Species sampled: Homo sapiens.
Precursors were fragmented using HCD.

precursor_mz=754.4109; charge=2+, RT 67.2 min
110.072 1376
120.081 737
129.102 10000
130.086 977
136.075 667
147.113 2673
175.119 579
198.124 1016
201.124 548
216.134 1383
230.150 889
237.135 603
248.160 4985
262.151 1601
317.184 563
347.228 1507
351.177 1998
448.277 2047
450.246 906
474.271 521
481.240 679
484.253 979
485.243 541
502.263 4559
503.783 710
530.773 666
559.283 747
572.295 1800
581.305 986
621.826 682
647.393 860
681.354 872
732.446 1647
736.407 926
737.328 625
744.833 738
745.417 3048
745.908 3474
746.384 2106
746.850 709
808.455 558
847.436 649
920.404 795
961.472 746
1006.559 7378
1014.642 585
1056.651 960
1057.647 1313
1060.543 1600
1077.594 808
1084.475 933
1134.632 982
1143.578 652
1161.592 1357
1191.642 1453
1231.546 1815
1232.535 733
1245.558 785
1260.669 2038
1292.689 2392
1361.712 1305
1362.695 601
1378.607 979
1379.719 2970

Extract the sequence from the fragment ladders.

The neutral mass of the precursor (m/z 754.4109, 2+) is 1506.807 Da.

Stepping through the y ions from the C-terminus, beginning from water plus a proton (19.018):
y1 147.113: +128.095 = K
y2 248.160: +101.047 = T
y3 347.228: +99.068 = V
y4 448.277: +101.049 = T
y? 808.455: +360.178 = an unassigned stretch
y? 1006.559: +198.104 = a gap, perhaps P + T
y? 1077.594: +71.035 = A
y? 1134.632: +57.038 = G
y? 1191.642: +57.010 = G
y? 1292.689: +101.047 = T
y? 1379.719: +87.030 = S
The gap from the last y ion to the whole peptide (MH+) is 128.10, which corresponds to K

Reading from the N-terminal end, the b series starts at a proton (1.007):
b2 216.134: +215.127 = a gap, perhaps K + S
b3 317.184: +101.050 = T
b? 502.263: +185.079 = a gap, perhaps A + N, or G + Q
b? 847.436: +345.173 = an unassigned stretch
b? 961.472: +114.036 = N
b? 1060.543: +99.071 = V
b? 1161.592: +101.049 = T
b? 1260.669: +99.077 = V
b? 1361.712: +101.043 = T
Delta (MH+ - H2O - last b): 128.09 = K

b 847.436 plus y 808.455 differs from the neutral mass plus two protons by 147.07 = F

Result: KSTGGA[198.104 Da]FNVTVTK, incomplete where a mass is shown.

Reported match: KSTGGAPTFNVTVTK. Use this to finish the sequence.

Gap 198.104 -> PT (198.100)
Total: 1506.804 Da calculated, 1506.807 Da from the precursor.

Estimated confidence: high, 99%
Ions assigned: Imm-F 120.081, y1-H2O 129.102, y1-NH3 130.086, y1 147.113, b2-H2O 198.124, internal-VT 201.124, b2 216.134, y2-H2O 230.150, y2 248.160, b3 317.184, y3 347.228, y4 448.277, a6 474.271, b10++ 481.240, b6-H2O 484.253, b6-NH3 485.243, b6 502.263, y9++ 503.783, b11++ 530.773, b12-H2O++ 572.295, b12++ 581.305, b13-H2O++ 621.826, b14++ 681.354, parent-H2O++ 745.417, parent-NH3++ 745.908, y7 808.455, b9 847.436, b10 961.472, y9 1006.559, b11 1060.543, y10 1077.594, y11 1134.632, b12-H2O 1143.578, b12 1161.592, y12 1191.642, b13 1260.669, y13 1292.689, b14 1361.712, y14-NH3 1362.695, y14 1379.719